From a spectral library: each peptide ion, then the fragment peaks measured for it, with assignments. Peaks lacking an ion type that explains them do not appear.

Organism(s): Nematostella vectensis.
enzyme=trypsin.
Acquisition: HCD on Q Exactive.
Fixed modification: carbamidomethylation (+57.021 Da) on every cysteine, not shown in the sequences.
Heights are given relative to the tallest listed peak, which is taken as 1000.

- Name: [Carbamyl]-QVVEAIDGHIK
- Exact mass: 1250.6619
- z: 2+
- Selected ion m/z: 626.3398
172.072[1000] b1+
271.140[610] b2+
882.465[320] y8+
981.534[242] y9+
753.423[225] y7+
144.077[181] a1+
454.277[168] y4+
1080.610[121] y10+
682.388[117] y6+
370.209[110] b3+
101.071[110] imm. Q
254.113[102] b2-NH3+
569.307[99] y5+
110.071[96] imm. H
864.450[83] y8-H2O+
229.118[63] internal VE
353.180[63] b3-NH3+
201.123[61] internal VE-CO
147.112[51] y1+
129.102[50] y1-H2O+
482.225[42] b4-NH3+
300.155[38] internal VEA
201.087[35] internal EA
491.270[34] y9++
397.256[22] y3+
570.299[20] b5+
102.055[18] imm. E
260.197[18] y2+
499.246[18] b4+
423.199[17] internal IDGH
171.150[16] internal VV-CO
199.144[16] internal VV
310.114[16] internal DGH
251.150[16] internal HI
Probability: 85%